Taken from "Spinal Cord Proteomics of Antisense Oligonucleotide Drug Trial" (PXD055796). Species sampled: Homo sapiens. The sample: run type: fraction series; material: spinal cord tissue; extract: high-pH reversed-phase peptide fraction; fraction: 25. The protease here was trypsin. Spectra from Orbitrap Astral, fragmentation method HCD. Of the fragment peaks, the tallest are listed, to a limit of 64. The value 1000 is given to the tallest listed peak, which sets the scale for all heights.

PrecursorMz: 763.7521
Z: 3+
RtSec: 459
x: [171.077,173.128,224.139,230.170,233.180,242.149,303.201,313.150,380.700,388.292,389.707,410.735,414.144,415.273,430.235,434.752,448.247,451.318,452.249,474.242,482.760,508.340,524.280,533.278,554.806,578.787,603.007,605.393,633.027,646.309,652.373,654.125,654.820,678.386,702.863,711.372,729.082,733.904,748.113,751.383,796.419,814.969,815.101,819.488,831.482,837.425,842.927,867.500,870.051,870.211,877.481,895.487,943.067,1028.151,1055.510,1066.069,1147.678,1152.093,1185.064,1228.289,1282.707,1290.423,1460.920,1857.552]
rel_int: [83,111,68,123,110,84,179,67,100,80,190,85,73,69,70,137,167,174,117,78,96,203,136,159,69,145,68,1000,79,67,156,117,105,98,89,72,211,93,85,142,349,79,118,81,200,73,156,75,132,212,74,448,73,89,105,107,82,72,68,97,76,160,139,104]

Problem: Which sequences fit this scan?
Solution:
  (+304.21)-M(+15.99)LSSGVC(+57.02)TSTVQLPGK(+304.21) (prob. 99%)

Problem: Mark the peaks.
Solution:
303.201  y3(2+)
451.318  y1
452.249  b1
508.340  y2
605.393  y3
652.373  b3
796.419  b5
877.481  b6-H2O
895.487  b6
1055.510  b7

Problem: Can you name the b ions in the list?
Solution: b1, b3, b5, b6 and b7.